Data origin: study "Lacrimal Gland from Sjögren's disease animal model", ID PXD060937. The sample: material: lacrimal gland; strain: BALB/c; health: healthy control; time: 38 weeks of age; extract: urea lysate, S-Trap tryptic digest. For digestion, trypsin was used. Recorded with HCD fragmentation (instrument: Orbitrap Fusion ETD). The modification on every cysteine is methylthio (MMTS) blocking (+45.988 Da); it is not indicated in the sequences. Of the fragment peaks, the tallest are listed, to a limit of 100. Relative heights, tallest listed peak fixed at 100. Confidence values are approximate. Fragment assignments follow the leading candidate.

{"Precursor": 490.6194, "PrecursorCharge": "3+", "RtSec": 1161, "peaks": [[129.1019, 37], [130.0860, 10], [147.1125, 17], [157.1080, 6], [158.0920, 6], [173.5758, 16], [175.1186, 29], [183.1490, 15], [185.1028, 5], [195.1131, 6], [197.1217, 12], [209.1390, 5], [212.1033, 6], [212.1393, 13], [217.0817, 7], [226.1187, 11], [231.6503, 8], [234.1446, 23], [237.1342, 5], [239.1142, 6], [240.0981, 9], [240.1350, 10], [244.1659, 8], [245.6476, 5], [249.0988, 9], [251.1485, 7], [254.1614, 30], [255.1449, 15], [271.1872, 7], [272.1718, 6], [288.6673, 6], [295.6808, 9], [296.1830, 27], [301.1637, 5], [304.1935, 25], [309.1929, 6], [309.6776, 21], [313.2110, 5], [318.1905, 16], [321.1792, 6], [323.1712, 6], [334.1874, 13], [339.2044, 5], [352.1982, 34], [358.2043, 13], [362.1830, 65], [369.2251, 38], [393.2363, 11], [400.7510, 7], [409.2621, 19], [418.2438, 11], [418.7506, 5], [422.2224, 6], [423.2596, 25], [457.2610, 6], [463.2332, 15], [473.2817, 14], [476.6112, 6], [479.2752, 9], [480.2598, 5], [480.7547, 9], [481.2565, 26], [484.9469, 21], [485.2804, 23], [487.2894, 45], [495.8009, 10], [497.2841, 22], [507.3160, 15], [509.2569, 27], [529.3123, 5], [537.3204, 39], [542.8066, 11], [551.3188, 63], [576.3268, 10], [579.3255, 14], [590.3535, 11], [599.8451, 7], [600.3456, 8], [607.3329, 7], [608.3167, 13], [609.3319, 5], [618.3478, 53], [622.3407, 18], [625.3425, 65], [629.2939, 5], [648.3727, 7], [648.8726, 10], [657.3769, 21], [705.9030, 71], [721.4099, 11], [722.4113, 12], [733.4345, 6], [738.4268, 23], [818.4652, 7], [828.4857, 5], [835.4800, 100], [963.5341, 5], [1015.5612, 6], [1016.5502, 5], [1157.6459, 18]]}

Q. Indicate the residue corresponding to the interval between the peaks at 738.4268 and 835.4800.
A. It works out to 97.0532, which fits proline (P) (residue mass 97.0528).

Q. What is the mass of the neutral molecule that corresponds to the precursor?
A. By the relation M = (m/z − 1.00728) × 3, M is 1468.836 Da.

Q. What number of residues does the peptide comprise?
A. 12 residues.

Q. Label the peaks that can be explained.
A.
* 175.1186 = y1 +R
* 272.1718 = y2 +P
* 369.2251 = y3 +P
* 497.2841 = y4 +Q
* 625.3425 = y5 +Q
* 738.4268 = y6 +I
* 835.4800 = y7 +P
* 418.2438 = y7^2+
* 963.5341 = y8 +Q
* 1157.6459 = y10 +PP
* 579.3255 = y10^2+
* 657.3769 = y11^2+ +R
* 313.2110 = b2 +RR
* 157.1080 = b2^2+
* 507.3160 = b4 +PP
* 254.1614 = b4^2+
* 318.1905 = b5^2+ +Q
* 423.2596 = b7^2+ +PI
* 487.2894 = b8^2+ +Q
* 551.3188 = b9^2+ +Q
* 599.8451 = b10^2+ +P
* 648.3727 = b11^2+ +P
* 158.0920 = y1-NH3
* 255.1449 = y2-NH3
* 352.1982 = y3-NH3
* 479.2752 = y4-H2O
* 480.2598 = y4-NH3
* 608.3167 = y5-NH3
* 296.1830 = b2-NH3
* 393.2363 = b3-NH3
* 197.1217 = b3-NH3^2+
* 245.6476 = b4-NH3^2+
* 618.3478 = b5-NH3
* 309.6776 = b5-NH3^2+
* 358.2043 = b6-NH3^2+
* 828.4857 = b7-NH3
* 542.8066 = b9-NH3^2+
* 484.9469 = prec-NH3^3+
* 195.1131 = PP internal
* 226.1187 = PQ internal
* 323.1712 = PPQ internal
* 339.2044 = QPI internal
* 485.2804 = prec-NH3^3+ iso1
* 600.3456 = b10^2+ iso1
* 648.8726 = b11^2+ iso1

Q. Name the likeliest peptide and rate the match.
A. {"RRPPQPIQQPPR": "99%"}